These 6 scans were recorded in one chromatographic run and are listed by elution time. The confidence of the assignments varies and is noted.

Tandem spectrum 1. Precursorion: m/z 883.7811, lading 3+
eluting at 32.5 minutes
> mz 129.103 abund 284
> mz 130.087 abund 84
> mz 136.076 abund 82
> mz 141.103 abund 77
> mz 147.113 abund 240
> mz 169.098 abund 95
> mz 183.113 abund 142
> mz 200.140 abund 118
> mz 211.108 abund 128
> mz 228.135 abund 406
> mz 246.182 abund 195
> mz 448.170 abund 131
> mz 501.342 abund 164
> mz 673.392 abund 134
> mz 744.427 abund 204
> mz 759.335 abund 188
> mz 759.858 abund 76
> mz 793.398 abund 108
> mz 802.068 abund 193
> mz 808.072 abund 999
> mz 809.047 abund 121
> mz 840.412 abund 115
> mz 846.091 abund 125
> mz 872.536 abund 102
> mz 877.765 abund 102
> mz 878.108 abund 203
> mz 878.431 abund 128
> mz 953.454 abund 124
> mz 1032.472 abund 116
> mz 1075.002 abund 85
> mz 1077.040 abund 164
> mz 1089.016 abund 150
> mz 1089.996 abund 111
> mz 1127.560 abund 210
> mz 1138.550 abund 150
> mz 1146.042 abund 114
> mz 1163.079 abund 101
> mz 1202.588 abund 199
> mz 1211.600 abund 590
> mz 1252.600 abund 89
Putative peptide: LNPATGEVLEENPDFLKAGDAAIVK + a potassium ion in place of a proton (+37.956 Da) (site open) [40%]
Precursor neutral mass: 2648.321 Da
Annotated peaks:
> mz 129.103 abund 284 (y1-H2O+)
> mz 130.087 abund 84 (y1-NH3+)
> mz 136.076 abund 82 (none)
> mz 141.103 abund 77 (int PA-CO)
> mz 147.113 abund 240 (y1+)
> mz 169.098 abund 95 (int PA)
> mz 183.113 abund 142 (none)
> mz 200.140 abund 118 (a2+)
> mz 211.108 abund 128 (b2-NH3+)
> mz 228.135 abund 406 (b2+)
> mz 246.182 abund 195 (y2+)
> mz 448.170 abund 131 (none)
> mz 501.342 abund 164 (y5+)
> mz 673.392 abund 134 (y7+)
> mz 744.427 abund 204 (y8+)
> mz 759.335 abund 188 (none)
> mz 759.858 abund 76 (none)
> mz 793.398 abund 108 (none)
> mz 802.068 abund 193 (none)
> mz 808.072 abund 999 (y23+++)
> mz 809.047 abund 121 (none)
> mz 840.412 abund 115 (none)
> mz 846.091 abund 125 (y24+++)
> mz 872.536 abund 102 (y9+)
> mz 877.765 abund 102 (p-H2O+++)
> mz 878.108 abund 203 (p-NH3+++)
> mz 878.431 abund 128 (none)
> mz 953.454 abund 124 (b17++)
> mz 1032.472 abund 116 (none)
> mz 1075.002 abund 85 (b20++)
> mz 1077.040 abund 164 (y20++)
> mz 1089.016 abund 150 (none)
> mz 1089.996 abund 111 (none)
> mz 1127.560 abund 210 (y21++)
> mz 1138.550 abund 150 (none)
> mz 1146.042 abund 114 (b22++)
> mz 1163.079 abund 101 (y22++)
> mz 1202.588 abund 199 (b23++)
> mz 1211.600 abund 590 (y23++)
> mz 1252.600 abund 89 (none)

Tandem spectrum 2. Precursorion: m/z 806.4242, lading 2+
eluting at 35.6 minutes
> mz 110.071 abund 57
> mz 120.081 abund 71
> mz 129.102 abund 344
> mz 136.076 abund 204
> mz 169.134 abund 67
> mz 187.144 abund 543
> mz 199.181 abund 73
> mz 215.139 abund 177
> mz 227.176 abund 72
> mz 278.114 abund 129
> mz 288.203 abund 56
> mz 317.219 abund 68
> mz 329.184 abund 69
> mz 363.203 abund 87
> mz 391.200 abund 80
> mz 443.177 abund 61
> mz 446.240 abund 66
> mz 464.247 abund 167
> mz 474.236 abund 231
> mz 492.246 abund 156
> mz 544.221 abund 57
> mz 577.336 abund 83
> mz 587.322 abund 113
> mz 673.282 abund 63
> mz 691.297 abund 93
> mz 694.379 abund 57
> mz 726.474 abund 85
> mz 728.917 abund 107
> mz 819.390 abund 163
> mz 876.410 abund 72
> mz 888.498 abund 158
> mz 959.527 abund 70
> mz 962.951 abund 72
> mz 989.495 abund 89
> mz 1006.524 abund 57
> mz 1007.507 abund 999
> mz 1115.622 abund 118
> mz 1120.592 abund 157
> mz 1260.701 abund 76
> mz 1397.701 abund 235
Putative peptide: TLGGYIPTN[Deamidated]ETFKGL [85%]
Chemical formula: C74H114N16O24 | Backbone bonds with an ion: 6 of 14 | From protein: Methyl-coenzyme M reductase subunit gamma (mcrG, Q6LWZ6) | Position in protein: 246-260 | Precursor neutral mass: 1610.834 Da
Annotated peaks:
> mz 110.071 abund 57 (none)
> mz 120.081 abund 71 (immonium F)
> mz 129.102 abund 344 (none)
> mz 136.076 abund 204 (immonium Y)
> mz 169.134 abund 67 (none)
> mz 187.144 abund 543 (a2+)
> mz 199.181 abund 73 (none)
> mz 215.139 abund 177 (b2+)
> mz 227.176 abund 72 (none)
> mz 278.114 abund 129 (int GGY)
> mz 288.203 abund 56 (none)
> mz 317.219 abund 68 (y3+)
> mz 329.184 abund 69 (b4+)
> mz 363.203 abund 87 (none)
> mz 391.200 abund 80 (int LGGY)
> mz 443.177 abund 61 (int PTN[Deamidated]E)
> mz 446.240 abund 66 (none)
> mz 464.247 abund 167 (none)
> mz 474.236 abund 231 (b5-H2O+)
> mz 492.246 abund 156 (b5+)
> mz 544.221 abund 57 (none)
> mz 577.336 abund 83 (none)
> mz 587.322 abund 113 (b6-H2O+)
> mz 673.282 abund 63 (none)
> mz 691.297 abund 93 (int PTN[Deamidated]ETF)
> mz 694.379 abund 57 (y6+)
> mz 726.474 abund 85 (none)
> mz 728.917 abund 107 (none)
> mz 819.390 abund 163 (none)
> mz 876.410 abund 72 (none)
> mz 888.498 abund 158 (none)
> mz 959.527 abund 70 (none)
> mz 962.951 abund 72 (none)
> mz 989.495 abund 89 (y9-H2O+)
> mz 1006.524 abund 57 (none)
> mz 1007.507 abund 999 (y9+)
> mz 1115.622 abund 118 (none)
> mz 1120.592 abund 157 (y10+)
> mz 1260.701 abund 76 (none)
> mz 1397.701 abund 235 (y13+)

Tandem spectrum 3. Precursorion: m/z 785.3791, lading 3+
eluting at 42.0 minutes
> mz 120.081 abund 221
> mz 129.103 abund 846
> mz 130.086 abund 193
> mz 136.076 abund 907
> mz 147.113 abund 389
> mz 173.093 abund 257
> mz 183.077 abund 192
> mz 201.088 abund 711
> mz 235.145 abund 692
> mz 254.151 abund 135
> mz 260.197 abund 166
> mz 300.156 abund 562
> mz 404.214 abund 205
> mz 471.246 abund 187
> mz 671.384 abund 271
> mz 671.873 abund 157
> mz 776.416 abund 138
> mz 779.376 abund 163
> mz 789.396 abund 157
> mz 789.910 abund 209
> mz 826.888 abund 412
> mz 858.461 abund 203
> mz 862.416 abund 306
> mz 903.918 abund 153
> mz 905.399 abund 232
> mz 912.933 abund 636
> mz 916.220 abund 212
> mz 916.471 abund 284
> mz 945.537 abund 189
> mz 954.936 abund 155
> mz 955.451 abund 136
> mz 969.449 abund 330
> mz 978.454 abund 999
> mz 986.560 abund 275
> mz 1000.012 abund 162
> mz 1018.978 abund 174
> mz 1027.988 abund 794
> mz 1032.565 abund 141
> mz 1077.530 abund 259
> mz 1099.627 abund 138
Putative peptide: EAVVMTAPIAVLDSEASLDAADK plus a calcium ion in place of two protons (+37.947 Da), site not determined [40%]
Precursor neutral mass: 2353.115 Da
Annotated peaks:
> mz 120.081 abund 221 (none)
> mz 129.103 abund 846 (y1-H2O+)
> mz 130.086 abund 193 (y1-NH3+)
> mz 136.076 abund 907 (none)
> mz 147.113 abund 389 (y1+)
> mz 173.093 abund 257 (a2+)
> mz 183.077 abund 192 (b2-H2O+)
> mz 201.088 abund 711 (b2+)
> mz 235.145 abund 692 (none)
> mz 254.151 abund 135 (none)
> mz 260.197 abund 166 (none)
> mz 300.156 abund 562 (b3+)
> mz 404.214 abund 205 (y4+)
> mz 471.246 abund 187 (none)
> mz 671.384 abund 271 (none)
> mz 671.873 abund 157 (none)
> mz 776.416 abund 138 (none)
> mz 779.376 abund 163 (p-H2O+++)
> mz 789.396 abund 157 (none)
> mz 789.910 abund 209 (none)
> mz 826.888 abund 412 (y16++)
> mz 858.461 abund 203 (none)
> mz 862.416 abund 306 (y17++)
> mz 903.918 abund 153 (none)
> mz 905.399 abund 232 (none)
> mz 912.933 abund 636 (y18++)
> mz 916.220 abund 212 (none)
> mz 916.471 abund 284 (none)
> mz 945.537 abund 189 (none)
> mz 954.936 abund 155 (none)
> mz 955.451 abund 136 (none)
> mz 969.449 abund 330 (y19-H2O++)
> mz 978.454 abund 999 (y19++)
> mz 986.560 abund 275 (none)
> mz 1000.012 abund 162 (none)
> mz 1018.978 abund 174 (y20-H2O++)
> mz 1027.988 abund 794 (y20++)
> mz 1032.565 abund 141 (none)
> mz 1077.530 abund 259 (y21++)
> mz 1099.627 abund 138 (none)

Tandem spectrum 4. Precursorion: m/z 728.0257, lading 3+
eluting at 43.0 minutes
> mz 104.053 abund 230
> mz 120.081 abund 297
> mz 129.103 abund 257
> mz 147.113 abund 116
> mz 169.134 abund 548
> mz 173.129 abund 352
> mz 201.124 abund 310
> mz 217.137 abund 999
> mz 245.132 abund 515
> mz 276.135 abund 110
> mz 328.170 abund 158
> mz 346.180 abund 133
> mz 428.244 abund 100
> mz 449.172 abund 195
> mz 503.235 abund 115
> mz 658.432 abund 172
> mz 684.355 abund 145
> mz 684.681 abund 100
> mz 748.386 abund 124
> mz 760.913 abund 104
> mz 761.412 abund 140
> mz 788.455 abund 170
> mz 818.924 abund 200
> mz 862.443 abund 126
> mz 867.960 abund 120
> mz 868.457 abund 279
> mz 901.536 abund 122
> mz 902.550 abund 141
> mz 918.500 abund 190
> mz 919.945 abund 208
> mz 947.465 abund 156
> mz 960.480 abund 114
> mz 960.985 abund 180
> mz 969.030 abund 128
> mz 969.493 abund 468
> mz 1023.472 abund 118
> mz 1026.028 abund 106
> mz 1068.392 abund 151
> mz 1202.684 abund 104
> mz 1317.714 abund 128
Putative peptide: unknown
Precursor neutral mass: 2181.055 Da

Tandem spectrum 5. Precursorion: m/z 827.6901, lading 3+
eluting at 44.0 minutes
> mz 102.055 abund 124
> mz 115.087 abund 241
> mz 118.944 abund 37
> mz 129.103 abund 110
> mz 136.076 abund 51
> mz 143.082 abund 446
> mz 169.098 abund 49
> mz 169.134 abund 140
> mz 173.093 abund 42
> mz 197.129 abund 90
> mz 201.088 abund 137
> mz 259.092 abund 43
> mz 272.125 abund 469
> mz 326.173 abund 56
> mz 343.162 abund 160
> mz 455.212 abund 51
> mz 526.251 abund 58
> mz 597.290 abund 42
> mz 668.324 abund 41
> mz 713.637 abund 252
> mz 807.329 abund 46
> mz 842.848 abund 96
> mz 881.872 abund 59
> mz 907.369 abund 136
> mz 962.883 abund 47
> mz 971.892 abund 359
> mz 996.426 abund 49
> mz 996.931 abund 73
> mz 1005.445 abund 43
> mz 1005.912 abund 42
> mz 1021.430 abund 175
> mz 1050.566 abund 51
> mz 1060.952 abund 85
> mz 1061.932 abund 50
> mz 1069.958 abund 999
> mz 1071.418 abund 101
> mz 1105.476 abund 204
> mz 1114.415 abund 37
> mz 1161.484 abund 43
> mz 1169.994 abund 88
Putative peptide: AAEAPVEEAAAEEVVEEAAAETQE with a calcium ion in place of two protons (+37.947 Da) (unlocalised) [40%]
Precursor neutral mass: 2480.048 Da
Annotated peaks:
> mz 102.055 abund 124 (immonium E)
> mz 115.087 abund 241 (a2+)
> mz 118.944 abund 37 (none)
> mz 129.103 abund 110 (none)
> mz 136.076 abund 51 (none)
> mz 143.082 abund 446 (b2+)
> mz 169.098 abund 49 (none)
> mz 169.134 abund 140 (none)
> mz 173.093 abund 42 (none)
> mz 197.129 abund 90 (none)
> mz 201.088 abund 137 (none)
> mz 259.092 abund 43 (y2-NH3+)
> mz 272.125 abund 469 (b3+)
> mz 326.173 abund 56 (int PVE)
> mz 343.162 abund 160 (b4+)
> mz 455.212 abund 51 (int PVEE)
> mz 526.251 abund 58 (int PVEEA)
> mz 597.290 abund 42 (int PVEEAA)
> mz 668.324 abund 41 (b7+)
> mz 713.637 abund 252 (none)
> mz 807.329 abund 46 (none)
> mz 842.848 abund 96 (none)
> mz 881.872 abund 59 (none)
> mz 907.369 abund 136 (none)
> mz 962.883 abund 47 (none)
> mz 971.892 abund 359 (none)
> mz 996.426 abund 49 (none)
> mz 996.931 abund 73 (none)
> mz 1005.445 abund 43 (none)
> mz 1005.912 abund 42 (none)
> mz 1021.430 abund 175 (none)
> mz 1050.566 abund 51 (none)
> mz 1060.952 abund 85 (none)
> mz 1061.932 abund 50 (none)
> mz 1069.958 abund 999 (none)
> mz 1071.418 abund 101 (none)
> mz 1105.476 abund 204 (none)
> mz 1114.415 abund 37 (y10+)
> mz 1161.484 abund 43 (none)
> mz 1169.994 abund 88 (none)

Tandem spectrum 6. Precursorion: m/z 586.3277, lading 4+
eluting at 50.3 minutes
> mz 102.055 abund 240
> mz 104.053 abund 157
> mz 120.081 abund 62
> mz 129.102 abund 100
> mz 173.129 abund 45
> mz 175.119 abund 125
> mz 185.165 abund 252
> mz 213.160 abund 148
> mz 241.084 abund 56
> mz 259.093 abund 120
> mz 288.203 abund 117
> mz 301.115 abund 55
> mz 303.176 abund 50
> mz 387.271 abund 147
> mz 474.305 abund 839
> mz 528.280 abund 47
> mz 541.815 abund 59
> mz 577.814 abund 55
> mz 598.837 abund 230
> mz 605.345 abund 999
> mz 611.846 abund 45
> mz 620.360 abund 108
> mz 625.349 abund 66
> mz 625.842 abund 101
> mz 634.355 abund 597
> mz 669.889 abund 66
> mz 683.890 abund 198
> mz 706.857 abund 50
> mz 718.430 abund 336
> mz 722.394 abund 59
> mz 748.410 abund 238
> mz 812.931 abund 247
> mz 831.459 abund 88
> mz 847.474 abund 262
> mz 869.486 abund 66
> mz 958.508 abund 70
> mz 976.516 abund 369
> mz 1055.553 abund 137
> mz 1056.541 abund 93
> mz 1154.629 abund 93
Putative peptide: IVKNKN[Deamidated]GLVDNAVEELMSVLR [75%]; else IVKN[Deamidated]KNGLVDNAVEELMSVLR [15%]
From protein: Adenylate kinase (adkA, Q6LYG0) | Position in protein: 172-192 | Precursor neutral mass: 2341.282 Da
Annotated peaks (best match):
> mz 102.055 abund 240 (immonium E)
> mz 104.053 abund 157 (immonium M)
> mz 120.081 abund 62 (none)
> mz 129.102 abund 100 (none)
> mz 173.129 abund 45 (none)
> mz 175.119 abund 125 (y1+)
> mz 185.165 abund 252 (a2+)
> mz 213.160 abund 148 (b2+)
> mz 241.084 abund 56 (int EE-H2O)
> mz 259.093 abund 120 (int EE)
> mz 288.203 abund 117 (y2+)
> mz 301.115 abund 55 (int DNA)
> mz 303.176 abund 50 (y5++)
> mz 387.271 abund 147 (y3+)
> mz 474.305 abund 839 (y4+)
> mz 528.280 abund 47 (none)
> mz 541.815 abund 59 (b10++)
> mz 577.814 abund 55 (none)
> mz 598.837 abund 230 (b11++)
> mz 605.345 abund 999 (y5+)
> mz 611.846 abund 45 (none)
> mz 620.360 abund 108 (none)
> mz 625.349 abund 66 (b12-H2O++)
> mz 625.842 abund 101 (b12-NH3++)
> mz 634.355 abund 597 (b12++)
> mz 669.889 abund 66 (none)
> mz 683.890 abund 198 (b13++)
> mz 706.857 abund 50 (none)
> mz 718.430 abund 336 (y6+)
> mz 722.394 abund 59 (none)
> mz 748.410 abund 238 (b14++)
> mz 812.931 abund 247 (b15++)
> mz 831.459 abund 88 (none)
> mz 847.474 abund 262 (y7+)
> mz 869.486 abund 66 (none)
> mz 958.508 abund 70 (y8-H2O+)
> mz 976.516 abund 369 (y8+)
> mz 1055.553 abund 137 (none)
> mz 1056.541 abund 93 (none)
> mz 1154.629 abund 93 (none)

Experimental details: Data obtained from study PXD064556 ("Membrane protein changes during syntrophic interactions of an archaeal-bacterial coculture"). Species in the dataset: Nitratidesulfovibrio vulgaris str. Hildenborough and Methanococcus maripaludis S2. Sample conditions: treatment: monoculture; material: whole cells; medium: CCMA medium, anaerobic, 37 °C; time: stationary phase. Proteins were digested with trypsin. Acquired on Orbitrap Exploris 480 with HCD.